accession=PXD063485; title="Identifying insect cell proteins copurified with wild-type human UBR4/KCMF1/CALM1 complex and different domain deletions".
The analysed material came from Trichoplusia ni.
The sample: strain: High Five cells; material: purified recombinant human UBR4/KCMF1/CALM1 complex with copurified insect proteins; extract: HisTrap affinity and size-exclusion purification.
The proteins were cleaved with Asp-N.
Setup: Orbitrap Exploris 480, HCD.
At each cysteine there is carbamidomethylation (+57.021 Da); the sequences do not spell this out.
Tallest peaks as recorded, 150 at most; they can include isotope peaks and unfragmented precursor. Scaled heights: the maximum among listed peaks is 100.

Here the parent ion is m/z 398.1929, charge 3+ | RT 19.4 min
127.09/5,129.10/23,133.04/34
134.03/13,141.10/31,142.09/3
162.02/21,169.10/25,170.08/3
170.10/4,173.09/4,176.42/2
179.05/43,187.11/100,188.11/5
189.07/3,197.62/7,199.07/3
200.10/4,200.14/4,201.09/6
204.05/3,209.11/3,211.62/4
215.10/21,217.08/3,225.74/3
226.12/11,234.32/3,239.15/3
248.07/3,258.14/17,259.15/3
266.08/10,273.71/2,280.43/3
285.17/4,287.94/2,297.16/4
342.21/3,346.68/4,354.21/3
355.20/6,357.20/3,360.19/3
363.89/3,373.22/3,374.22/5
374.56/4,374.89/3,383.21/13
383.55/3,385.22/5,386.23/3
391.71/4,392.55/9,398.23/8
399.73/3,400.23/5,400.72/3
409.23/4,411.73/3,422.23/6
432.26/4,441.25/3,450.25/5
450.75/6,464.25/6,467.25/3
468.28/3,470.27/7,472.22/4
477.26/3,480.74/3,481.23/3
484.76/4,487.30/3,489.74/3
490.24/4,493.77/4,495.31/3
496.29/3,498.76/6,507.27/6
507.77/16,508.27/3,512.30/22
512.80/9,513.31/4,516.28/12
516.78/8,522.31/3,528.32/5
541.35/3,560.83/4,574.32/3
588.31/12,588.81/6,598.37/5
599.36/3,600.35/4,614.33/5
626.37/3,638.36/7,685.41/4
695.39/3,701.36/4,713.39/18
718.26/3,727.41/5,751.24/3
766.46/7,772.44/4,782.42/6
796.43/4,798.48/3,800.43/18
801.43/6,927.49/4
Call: DVVRKEAESC
Posterior probability: 99%
Chemical formula: C47H81N15O19S
Share of listed intensity explained: 33%
Source protein: Tubulin beta chain (LOC113494444, A0A7E5VJV7)
Protein positions: 118-127
Taxon: Trichoplusia ni
What each peak is: y1 = 179.05 | y2 = 266.08 | y8++ = 489.74 | b2 = 215.10 | b4 = 470.27 | b5 = 598.37 | b6 = 727.41 | b8 = 927.49 | b8++ = 464.25 | b9++ = 507.77 | y2-H2O = 248.07 | y8-H2O++ = 480.74 | y8-NH3++ = 481.23 | b6-H2O++ = 355.20 | b9-H2O++ = 498.76 | a2 = 187.11 | Imm-C(cam) = 133.04 | a2 isotope = 188.11 | y8++ isotope = 490.24 | b9++ isotope = 508.27